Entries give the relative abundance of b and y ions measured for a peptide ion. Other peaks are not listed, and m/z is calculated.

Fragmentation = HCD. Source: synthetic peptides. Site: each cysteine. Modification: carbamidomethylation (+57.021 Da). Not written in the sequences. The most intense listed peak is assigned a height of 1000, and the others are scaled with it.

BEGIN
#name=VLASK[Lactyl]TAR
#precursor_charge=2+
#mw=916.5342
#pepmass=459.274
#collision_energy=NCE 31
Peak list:
818.4730 [160] "y7"
705.3890 [1000] "y6"
672.3926 [1] "b6"
634.3519 [282] "y5"
547.3198 [72] "y4"
409.7402 [32] "y7^2+"
371.2289 [18] "b4"
353.1981 [51] "y6^2+"
347.2037 [78] "y3"
317.6796 [47] "y5^2+"
284.1969 [43] "b3"
274.1635 [13] "y4^2+"
246.1561 [23] "y2"
213.1598 [324] "b2"
175.1190 [196] "y1"
END

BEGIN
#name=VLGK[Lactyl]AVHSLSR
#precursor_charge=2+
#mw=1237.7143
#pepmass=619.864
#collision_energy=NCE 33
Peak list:
1139.6531 [97] "y10"
1026.5691 [1000] "y9"
969.5476 [112] "y8"
769.4315 [804] "y7"
698.3944 [420] "y6"
599.3260 [480] "y5"
570.3302 [412] "y10^2+"
541.3344 [88] "b5"
513.7881 [615] "y9^2+"
485.2774 [126] "y8^2+"
470.2973 [56] "b4"
462.2671 [260] "y4"
385.2194 [57] "y7^2+"
375.2350 [143] "y3"
270.1812 [59] "b3"
262.1510 [71] "y2"
213.1598 [212] "b2"
175.1190 [739] "y1"
END

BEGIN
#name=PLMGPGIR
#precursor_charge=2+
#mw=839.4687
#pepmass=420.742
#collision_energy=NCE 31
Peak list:
743.4233 [698] "y7"
630.3392 [1000] "y6"
499.2987 [177] "y5"
496.2588 [37] "b5"
442.2773 [461] "y4"
372.2153 [344] "y7^2+"
345.2245 [637] "y3"
342.1846 [66] "b3"
288.2030 [59] "y2"
221.6423 [31] "y4^2+"
211.1441 [691] "b2"
175.1190 [604] "y1"
END

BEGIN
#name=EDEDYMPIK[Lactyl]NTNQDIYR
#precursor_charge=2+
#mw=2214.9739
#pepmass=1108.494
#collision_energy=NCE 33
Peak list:
1564.7788 [122] "y12"
1433.7383 [1000] "y11"
1336.6855 [41] "y10"
1223.6014 [258] "y9"
1023.4854 [270] "y8"
909.4424 [119] "y7"
808.3948 [49] "y6"
717.3728 [75] "y11^2+"
652.2097 [65] "b5"
566.2933 [44] "y4"
489.1464 [104] "b4"
451.2664 [100] "y3"
338.1823 [53] "y2"
245.0768 [119] "b2"
175.1190 [113] "y1"
END

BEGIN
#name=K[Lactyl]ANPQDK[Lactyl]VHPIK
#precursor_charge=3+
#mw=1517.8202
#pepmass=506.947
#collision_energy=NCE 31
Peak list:
1133.6313 [11] "y9"
1036.5786 [51] "y8"
926.4578 [389] "b7"
908.5200 [463] "y7"
793.4930 [113] "y6"
686.8646 [117] "b11^2+"
630.3226 [172] "b10^2+"
624.3408 [169] "y10^2+"
593.3770 [192] "y5"
581.7962 [36] "b9^2+"
567.3193 [991] "y9^2+"
518.7929 [56] "y8^2+"
513.2667 [83] "b8^2+"
494.3085 [288] "y4"
463.7325 [145] "b7^2+"
454.7636 [80] "y7^2+"
397.2502 [81] "y6^2+"
386.2034 [847] "b3"
357.2496 [822] "y3"
297.1921 [36] "y5^2+"
272.1605 [704] "b2"
260.1969 [156] "y2"
242.1317 [74] "b4^2+"
147.1128 [1000] "y1"
END

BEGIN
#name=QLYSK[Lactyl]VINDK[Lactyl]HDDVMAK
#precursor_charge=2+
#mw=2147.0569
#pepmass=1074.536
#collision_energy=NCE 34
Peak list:
1743.8582 [212] "y14"
1456.7101 [551] "y12"
1357.6416 [1000] "y11"
1244.5576 [604] "y10"
1015.4877 [414] "y8"
1010.5064 [294] "y16^2+"
815.3716 [464] "y7"
679.3245 [175] "y11^2+"
678.3127 [172] "y6"
448.2588 [218] "y4"
405.2133 [506] "b3"
349.1904 [221] "y3"
242.1499 [669] "b2"
218.1499 [310] "y2"
147.1128 [316] "y1"
END

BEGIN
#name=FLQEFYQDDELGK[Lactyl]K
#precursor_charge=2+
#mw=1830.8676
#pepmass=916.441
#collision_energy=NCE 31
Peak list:
1571.7224 [92] "y12"
1443.6638 [431] "y11"
1315.5477 [15] "b10"
1314.6212 [597] "y10"
1186.5051 [10] "b9"
1167.5529 [1000] "y9"
1071.4781 [31] "b8"
1004.4895 [477] "y8"
876.4309 [524] "y7"
828.3926 [29] "b6"
786.3648 [37] "y12^2+"
761.4039 [331] "y6"
665.3293 [78] "b5"
646.3770 [263] "y5"
584.2800 [84] "y9^2+"
518.2609 [387] "b4"
517.3344 [417] "y4"
502.7484 [4] "y8^2+"
404.2504 [877] "y3"
389.2183 [494] "b3"
347.2289 [254] "y2"
261.1598 [647] "b2"
147.1128 [297] "y1"
END

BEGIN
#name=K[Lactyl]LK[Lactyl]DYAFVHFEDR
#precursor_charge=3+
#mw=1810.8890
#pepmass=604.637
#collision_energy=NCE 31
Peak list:
1498.6962 [1] "y11"
1298.5801 [117] "y10"
1183.5531 [113] "y9"
1109.5878 [12] "b8"
1020.4897 [187] "y8"
1010.5193 [69] "b7"
949.4526 [343] "y7"
863.4509 [112] "b6"
806.3937 [118] "y12^2+"
802.3842 [385] "y6"
792.4138 [91] "b5"
761.8824 [4] "b11^2+"
749.8517 [494] "y11^2+"
703.3158 [1000] "y5"
649.7936 [237] "y10^2+"
629.3505 [142] "b4"
623.8270 [21] "b9^2+"
592.2802 [231] "y9^2+"
566.2569 [706] "y4"
555.2975 [9] "b8^2+"
514.3235 [198] "b3"
510.7485 [57] "y8^2+"
475.2299 [101] "y7^2+"
432.2291 [23] "b6^2+"
419.1885 [176] "y3"
401.6957 [76] "y6^2+"
396.7105 [12] "b5^2+"
352.1616 [430] "y5^2+"
315.1789 [19] "b4^2+"
314.2074 [307] "b2"
290.1459 [281] "y2"
175.1190 [447] "y1"
END

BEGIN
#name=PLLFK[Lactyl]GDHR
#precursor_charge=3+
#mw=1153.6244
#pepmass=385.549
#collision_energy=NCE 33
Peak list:
944.4948 [53] "y7"
831.4108 [262] "y6"
684.3423 [269] "y5"
484.2263 [277] "y4"
472.7511 [12] "y7^2+"
471.2966 [19] "b4"
427.2048 [26] "y3"
416.2090 [66] "y6^2+"
342.6748 [97] "y5^2+"
324.2282 [95] "b3"
312.1779 [1000] "y2"
211.1441 [257] "b2"
175.1190 [392] "y1"
156.5926 [37] "y2^2+"
END

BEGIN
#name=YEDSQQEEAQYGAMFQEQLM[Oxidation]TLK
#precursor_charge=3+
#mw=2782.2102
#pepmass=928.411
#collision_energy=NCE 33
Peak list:
1499.5922 [106] "b13"
1428.5551 [110] "b12"
1412.6913 [313] "y12"
1355.6698 [125] "y11"
1284.6327 [323] "y10"
1208.4702 [511] "b10"
1153.5922 [886] "y9"
1080.4116 [380] "b9"
1009.3745 [459] "b8"
1006.5237 [680] "y8"
880.3319 [315] "b7"
878.4652 [1000] "y7"
751.2893 [399] "b6"
749.4226 [395] "y6"
623.2308 [370] "b5"
621.3640 [474] "y5"
577.2997 [103] "y9^2+"
508.2799 [612] "y4"
495.1722 [133] "b4"
408.1401 [278] "b3"
361.2445 [543] "y3"
293.1132 [380] "b2"
260.1969 [296] "y2"
147.1128 [683] "y1"
END